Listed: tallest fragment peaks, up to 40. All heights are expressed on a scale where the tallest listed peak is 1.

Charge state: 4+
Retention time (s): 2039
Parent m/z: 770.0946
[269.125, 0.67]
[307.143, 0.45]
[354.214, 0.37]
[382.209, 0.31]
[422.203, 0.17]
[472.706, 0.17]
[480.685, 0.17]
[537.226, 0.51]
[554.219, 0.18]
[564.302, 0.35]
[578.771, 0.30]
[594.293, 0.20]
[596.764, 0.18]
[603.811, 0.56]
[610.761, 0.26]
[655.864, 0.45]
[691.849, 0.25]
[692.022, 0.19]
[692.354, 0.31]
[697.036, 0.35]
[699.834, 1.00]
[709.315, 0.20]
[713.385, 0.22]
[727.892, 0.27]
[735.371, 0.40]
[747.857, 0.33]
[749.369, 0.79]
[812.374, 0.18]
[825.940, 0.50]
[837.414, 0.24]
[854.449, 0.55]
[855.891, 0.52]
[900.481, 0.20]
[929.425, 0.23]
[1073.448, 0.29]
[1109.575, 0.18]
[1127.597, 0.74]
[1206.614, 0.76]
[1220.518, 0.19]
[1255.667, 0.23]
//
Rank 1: IN[Deamidated]HC[Carbamidomethyl]RFDEFFSEGC[Carbamidomethyl]APGSKKDSSLC[Carbamidomethyl]K
Confidence: fairly high, 90%
Modified residues: deamidation on N2, carbamidomethylation on C4, carbamidomethylation on C14 and carbamidomethylation on C25
Explained intensity: 35%
Bond coverage: 11 of 25
From protein: Serotransferrin (TF, P02787)
Protein's organism: Homo sapiens
Measured neutral mass: 3076.349 Da
Order not shown by the fragments: I1-D7, G13-A15, P16-K19, S22-L24, C25-K26
Fragment annotation:
* 307.143 = y2+
* 472.706 = b7++
* 537.226 = b8++
* 594.293 = y5+
* 603.811 = y11++
* 610.761 = b9++
* 709.315 = y6+
* 747.857 = y14++
* 812.374 = y15++
* 837.414 = y7+
* 855.891 = y16++
* 929.425 = y17++
* 1073.448 = b8+
* 1206.614 = y11+
* 1220.518 = b9+

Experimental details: Sample source (organism): Homo sapiens. The protein sample was treated with trypsin for digestion. Fragmentation was carried out by HCD.